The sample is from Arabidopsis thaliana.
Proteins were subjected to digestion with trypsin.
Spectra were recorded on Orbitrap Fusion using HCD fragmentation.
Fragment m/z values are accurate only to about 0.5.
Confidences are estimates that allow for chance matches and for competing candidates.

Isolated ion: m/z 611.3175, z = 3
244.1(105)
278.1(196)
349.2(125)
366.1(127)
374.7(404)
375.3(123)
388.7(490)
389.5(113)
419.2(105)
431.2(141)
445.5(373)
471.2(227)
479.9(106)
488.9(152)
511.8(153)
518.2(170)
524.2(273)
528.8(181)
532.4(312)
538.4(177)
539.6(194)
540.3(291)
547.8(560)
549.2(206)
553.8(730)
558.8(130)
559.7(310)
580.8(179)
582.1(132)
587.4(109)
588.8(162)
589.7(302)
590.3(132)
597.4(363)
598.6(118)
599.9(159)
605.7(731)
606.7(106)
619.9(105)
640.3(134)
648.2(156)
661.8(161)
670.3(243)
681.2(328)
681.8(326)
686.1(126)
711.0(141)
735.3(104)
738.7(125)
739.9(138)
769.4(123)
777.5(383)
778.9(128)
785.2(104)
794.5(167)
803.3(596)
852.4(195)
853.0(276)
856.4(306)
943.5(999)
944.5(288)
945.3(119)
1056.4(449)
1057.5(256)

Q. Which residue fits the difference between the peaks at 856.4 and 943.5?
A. Observed 87.1, residue mass 87.0, matched to serine (S).

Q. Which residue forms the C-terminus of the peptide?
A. Lysine (K).

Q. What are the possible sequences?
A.
- KVKDPAHLSADGTYAMK, very high, 99%

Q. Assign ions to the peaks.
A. 278.1 y2, 349.2 y3, 388.7 b7^2, 445.5 b8^2, 471.2 b4, 479.9 b9-18^2, 488.9 b9^2, 524.2 b10^2, 528.8 y10^2, 540.3 a5, 597.4 y11^2, 670.3 y6, 681.2 y13^2, 785.2 y7, 803.3 y15^2, 852.4 y16^2, 856.4 y8, 943.5 y9, 944.5 y9 M+1, 1056.4 y10, 1057.5 y10 M+1

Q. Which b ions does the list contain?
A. b4, b7, b8, b9 and b10.

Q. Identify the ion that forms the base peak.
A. At m/z 943.5: y9, corresponding to the last 9 residues (SADGTYAMK), charge 1+.

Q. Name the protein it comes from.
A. non-specific serine/threonine protein kinase (At5g08160, A0A178UQ32), residues 64 to 80 (shared; other genes: 2).